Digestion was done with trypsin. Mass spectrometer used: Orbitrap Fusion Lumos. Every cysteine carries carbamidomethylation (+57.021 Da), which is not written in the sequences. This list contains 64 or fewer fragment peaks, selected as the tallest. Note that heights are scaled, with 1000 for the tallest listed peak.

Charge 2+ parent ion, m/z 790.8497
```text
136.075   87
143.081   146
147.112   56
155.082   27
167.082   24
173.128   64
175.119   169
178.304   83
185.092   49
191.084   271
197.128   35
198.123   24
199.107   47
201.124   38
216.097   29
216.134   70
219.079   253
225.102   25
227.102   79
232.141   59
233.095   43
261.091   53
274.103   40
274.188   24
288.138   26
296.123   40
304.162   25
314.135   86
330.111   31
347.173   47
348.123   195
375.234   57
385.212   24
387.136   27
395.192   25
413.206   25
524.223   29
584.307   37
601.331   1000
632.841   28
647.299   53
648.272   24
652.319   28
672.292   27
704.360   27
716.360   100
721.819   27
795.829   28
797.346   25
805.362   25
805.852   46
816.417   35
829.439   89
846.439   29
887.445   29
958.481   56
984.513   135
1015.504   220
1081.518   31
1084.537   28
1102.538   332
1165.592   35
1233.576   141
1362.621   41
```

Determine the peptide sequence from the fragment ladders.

From precursor m/z 790.8497 and charge 2+, the neutral mass comes to 1579.685 Da.

Here is the y series, read from the C-terminus and starting from water plus a proton (19.018):
y1 175.119: +156.101 = R
y2 274.188: +99.069 = V
y3 375.234: +101.046 = T
y5 601.331: +226.097 = a gap that may be E + P (this step gives no order)
y6 716.360: +115.029 = D
y7 829.439: +113.079 = L/I
y8 958.481: +129.042 = E
y9 1015.504: +57.023 = G
y10 1102.538: +87.034 = S
y11 1233.576: +131.038 = M
y12 1362.621: +129.045 = E
Final y -> MH+: 218.07 = a gap that may be A + M(+15.99), or M + S (this step gives no order)

We read the b series from the N-terminus, starting from a proton (1.007):
b2 219.079: +218.072 = a gap that may be A + M(+15.99), or M + S (this step gives no order)
b3 348.123: +129.044 = E

That gives <218.072>EMSGELD<226.097>TVR; these steps do not settle the rest. Any L could be I.

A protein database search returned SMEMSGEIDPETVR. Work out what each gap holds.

SM accounts for the 218.072 gap (calc. 218.073).
PE accounts for the 226.097 gap (calc. 226.095).
Its calculated mass is 1579.686 Da, and the precursor gives 1579.685.

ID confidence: confident
Fragment assignments: y5+ (601.331); y10+ (1102.538); a2+ (191.084); b2+ (219.079); y9+ (1015.504); b3+ (348.123); y1+ (175.119); y11+ (1233.576); y6+ (716.360); y7+ (829.439); internal PE (227.102); internal TV-CO (173.128); y3+ (375.234); y8+ (958.481); internal ME (261.091); internal PE-CO (199.107); internal ME-CO (233.095); y12+ (1362.621); internal SGE (274.103); internal TV (201.124); y5-NH3+ (584.307); b3-H2O+ (330.111); y10-H2O+ (1084.537); y2+ (274.188)